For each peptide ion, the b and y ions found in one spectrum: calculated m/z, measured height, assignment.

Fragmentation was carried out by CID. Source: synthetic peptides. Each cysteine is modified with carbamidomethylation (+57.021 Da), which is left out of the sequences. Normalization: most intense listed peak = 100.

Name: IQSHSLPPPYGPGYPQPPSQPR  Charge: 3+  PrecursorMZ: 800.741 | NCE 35
233.624 1 b4^2+
242.150 1 b2
244.135 1 y4^2+
272.172 2 y2
277.140 1 b5^2+
329.182 1 b3
341.188 7 y6^2+
382.208 1 b7^2+
400.230 1 y3
405.217 1 y7^2+
430.735 1 b8^2+
453.743 22 y8^2+
466.241 1 b4
479.261 1 b9^2+
487.262 1 y4
535.275 2 y9^2+
553.273 1 b5
560.793 1 b10^2+
584.315 3 y5
589.304 3 b11^2+
612.312 21 y11^2+
637.830 1 b12^2+
640.823 13 y12^2+
666.341 25 b13^2+
666.357 25 b6
681.368 30 y6
722.354 1 y13^2+
747.872 100 b14^2+
763.410 3 b7
770.881 2 y14^2+
809.426 1 y7
819.407 6 y15^2+
860.428 26 b16^2+
860.462 26 b8
867.934 29 y16^2+
906.479 95 y8
924.476 1 y17^2+
957.481 2 b18^2+
957.515 2 b9
967.992 1 y18^2+
1000.997 2 b19^2+
1036.521 1 y19^2+
1065.026 11 b20^2+
1069.542 3 y9
1080.037 1 y20^2+
1113.553 1 b21^2+
1120.579 11 b10
1126.564 1 y10
1177.600 14 b11
1223.617 3 y11
1274.653 1 b12
1280.638 2 y12
1331.674 1 b13
1443.702 1 y13
1494.738 10 b14
1540.754 1 y14
1591.790 1 b15
1719.849 2 b16

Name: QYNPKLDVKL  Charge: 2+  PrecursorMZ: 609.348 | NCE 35
260.197 18 y2
292.129 12 b2
294.192 1 y5^2+
316.164 2 b5^2+
358.239 13 y6^2+
359.265 100 y3
406.172 7 b3
430.219 5 b7^2+
474.292 21 y4
479.753 13 b8^2+
503.225 6 b4
543.801 66 b9^2+
545.319 18 y9^2+
587.376 27 y5
631.320 3 b5
715.471 3 y6
744.404 2 b6
812.524 24 y7
859.431 89 b7
926.567 23 y8
958.499 29 b8
1086.594 3 b9
1089.630 3 y9

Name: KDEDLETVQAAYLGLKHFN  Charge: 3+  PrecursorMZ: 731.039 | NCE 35
209.098 1 y3^2+
244.129 3 b2
273.145 1 y4^2+
280.129 7 y2
301.145 1 b5^2+
358.198 3 y6^2+
373.172 2 b3
414.740 6 y7^2+
416.190 2 b7^2+
417.188 15 y3
465.724 3 b8^2+
488.199 12 b4
496.272 7 y8^2+
529.754 7 b9^2+
531.790 8 y9^2+
545.283 44 y4
565.272 21 b10^2+
567.309 6 y10^2+
600.791 8 b11^2+
601.283 15 b5
631.338 7 y11^2+
658.367 13 y5
680.872 11 y12^2+
682.322 10 b12^2+
715.389 78 y6
730.325 1 b6
738.864 1 b13^2+
767.375 4 b14^2+
823.917 3 b15^2+
828.473 41 y7
831.373 16 b7
852.459 23 y15^2+
887.965 5 b16^2+
909.973 16 y16^2+
930.441 44 b8
956.494 13 b17^2+
974.494 42 y17^2+
991.536 27 y8
1030.028 8 b18^2+
1032.008 100 y18^2+
1058.500 9 b9
1062.573 15 y9
1129.537 7 b10
1133.610 8 y10
1200.574 19 b11
1261.669 2 y11
1360.737 1 y12
1363.638 9 b12
1461.785 1 y13
1476.722 3 b13
1533.743 1 b14
1646.827 2 b15
1774.922 1 b16

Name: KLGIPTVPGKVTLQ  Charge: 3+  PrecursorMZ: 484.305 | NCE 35
147.076 1 y1
150.108 1 b3^2+
242.186 1 b2
255.176 1 b5^2+
260.160 1 y2
299.208 1 b3
305.700 1 b6^2+
355.234 8 b7^2+
371.727 100 y7^2+
403.760 2 b8^2+
412.292 2 b4
421.261 2 y8^2+
432.271 1 b9^2+
460.277 1 y4
471.785 1 y9^2+
496.319 1 b10^2+
509.345 1 b5
520.311 1 y10^2+
545.853 1 b11^2+
588.372 1 y5
596.377 3 b12^2+
605.364 1 y12^2+
610.392 5 b6
645.393 2 y6
652.919 10 b13^2+
661.906 1 y13^2+
709.461 40 b7
742.446 23 y7
806.513 1 b8
841.514 1 y8
863.535 1 b9
991.630 1 b10

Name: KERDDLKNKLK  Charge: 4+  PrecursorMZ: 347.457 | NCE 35
130.102 5 y3^3+
138.753 1 b3^3+
147.113 7 y1
168.116 1 y4^3+
177.096 1 b4^3+
207.627 1 b3^2+
248.509 8 y6^3+
251.671 12 y4^2+
258.145 2 b2
260.197 4 y2
265.140 7 b4^2+
286.852 2 y7^3+
322.654 52 b5^2+
325.194 3 y8^3+
372.261 100 y6^2+
377.228 6 y9^3+
379.196 4 b6^2+
388.292 5 y3
420.242 55 y10^3+
429.774 10 y7^2+
443.243 8 b7^2+
487.287 1 y8^2+
500.265 1 b8^2+
502.335 13 y4
529.273 1 b4
620.854 1 b10^2+
630.430 1 y5
644.300 2 b5